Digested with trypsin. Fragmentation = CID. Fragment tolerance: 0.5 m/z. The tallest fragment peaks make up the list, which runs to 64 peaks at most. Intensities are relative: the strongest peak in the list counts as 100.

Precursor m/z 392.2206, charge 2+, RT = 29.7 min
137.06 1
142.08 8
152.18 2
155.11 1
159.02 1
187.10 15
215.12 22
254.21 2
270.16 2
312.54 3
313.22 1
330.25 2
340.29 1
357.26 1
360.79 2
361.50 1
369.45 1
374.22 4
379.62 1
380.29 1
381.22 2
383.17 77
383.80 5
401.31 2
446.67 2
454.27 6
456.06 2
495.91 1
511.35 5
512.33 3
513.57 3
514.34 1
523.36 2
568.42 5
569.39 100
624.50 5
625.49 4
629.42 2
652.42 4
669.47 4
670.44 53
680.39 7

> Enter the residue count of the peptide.
Number of residues: 7.

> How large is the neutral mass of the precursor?
M = (m/z − 1.00728) × 2 = 782.427 Da.

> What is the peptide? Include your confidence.
ITDAIDK[+8.0142] [confident]

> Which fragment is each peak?
569.39 is y5 | 670.44 is y6 | 215.12 is b2 | 187.10 is a2 | 454.27 is y4 | 652.42 is y6-H2O

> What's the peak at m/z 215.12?
The peak at m/z 215.12 comes from b2, that is, the first 2 residues (IT), charge 1+.

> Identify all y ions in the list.
y4, y5 and y6.